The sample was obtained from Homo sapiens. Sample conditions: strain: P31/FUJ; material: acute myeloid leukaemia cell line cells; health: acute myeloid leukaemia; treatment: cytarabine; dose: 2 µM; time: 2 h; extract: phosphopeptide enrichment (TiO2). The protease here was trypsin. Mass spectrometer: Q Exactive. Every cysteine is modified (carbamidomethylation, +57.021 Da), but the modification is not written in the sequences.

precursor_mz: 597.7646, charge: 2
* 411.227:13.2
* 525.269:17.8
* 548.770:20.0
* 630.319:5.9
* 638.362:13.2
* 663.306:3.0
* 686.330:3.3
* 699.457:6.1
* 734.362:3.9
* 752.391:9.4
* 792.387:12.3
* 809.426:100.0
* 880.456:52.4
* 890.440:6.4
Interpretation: S(ph)FAGNLNTYK, very high
Modified residues: phosphorylation on S1 | Formula: C50H76N13O19P | Calculated mass: 1193.5118 Da | Error: +2.4 ppm | Matched intensity: 91% | Bond coverage: 6 of 9 | Neutral mass: 1193.515 Da
Fragment annotation:
y7	809.426
y8	880.456
parent-H3PO4 2+	548.770
y4	525.269
y3	411.227
y5	638.362
y7-NH3	792.387
y6	752.391
b7-H3PO4	686.330